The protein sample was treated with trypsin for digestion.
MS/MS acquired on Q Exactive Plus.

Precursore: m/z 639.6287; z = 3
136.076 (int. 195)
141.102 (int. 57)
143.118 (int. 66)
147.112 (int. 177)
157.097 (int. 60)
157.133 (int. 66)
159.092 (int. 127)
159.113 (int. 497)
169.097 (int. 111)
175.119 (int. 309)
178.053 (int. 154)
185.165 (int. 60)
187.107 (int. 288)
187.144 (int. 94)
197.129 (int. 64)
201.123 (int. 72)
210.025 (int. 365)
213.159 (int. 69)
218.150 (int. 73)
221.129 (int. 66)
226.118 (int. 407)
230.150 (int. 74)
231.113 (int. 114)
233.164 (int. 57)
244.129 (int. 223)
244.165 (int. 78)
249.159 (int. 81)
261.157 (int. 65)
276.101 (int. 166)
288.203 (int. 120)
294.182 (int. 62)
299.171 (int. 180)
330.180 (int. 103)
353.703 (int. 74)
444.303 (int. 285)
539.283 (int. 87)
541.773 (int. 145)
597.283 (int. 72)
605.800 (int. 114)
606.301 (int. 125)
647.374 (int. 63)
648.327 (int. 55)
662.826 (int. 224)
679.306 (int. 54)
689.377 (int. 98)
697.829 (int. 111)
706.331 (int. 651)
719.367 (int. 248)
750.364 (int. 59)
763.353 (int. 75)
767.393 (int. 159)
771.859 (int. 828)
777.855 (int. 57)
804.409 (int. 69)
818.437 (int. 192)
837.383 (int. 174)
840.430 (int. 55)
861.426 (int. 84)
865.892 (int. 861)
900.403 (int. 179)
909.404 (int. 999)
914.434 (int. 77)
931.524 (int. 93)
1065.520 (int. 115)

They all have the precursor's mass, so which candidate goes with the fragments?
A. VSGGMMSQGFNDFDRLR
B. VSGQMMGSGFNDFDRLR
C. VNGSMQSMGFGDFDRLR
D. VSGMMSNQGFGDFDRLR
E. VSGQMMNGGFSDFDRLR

Best fit: D

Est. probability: 0.99
Peaks accounted for: y1 = 175.119, y2 = 288.203, y3 = 444.303, y5 2+ = 353.703, y9 2+ = 541.773, y10 2+ = 605.800, y11 2+ = 662.826, y13 2+ = 771.859, y14 2+ = 837.383, y15 2+ = 865.892, y16 2+ = 909.404, b2 = 187.107, b3 = 244.129, y5-NH3 = 689.377, y7-NH3 = 861.426, y10-NH3 2+ = 597.283, y12-NH3 2+ = 697.829, y16-H2O 2+ = 900.403, b2-H2O = 169.097, b3-H2O = 226.118, a2 = 159.113, int. SGM = 276.101, y10 2+ isotope = 606.301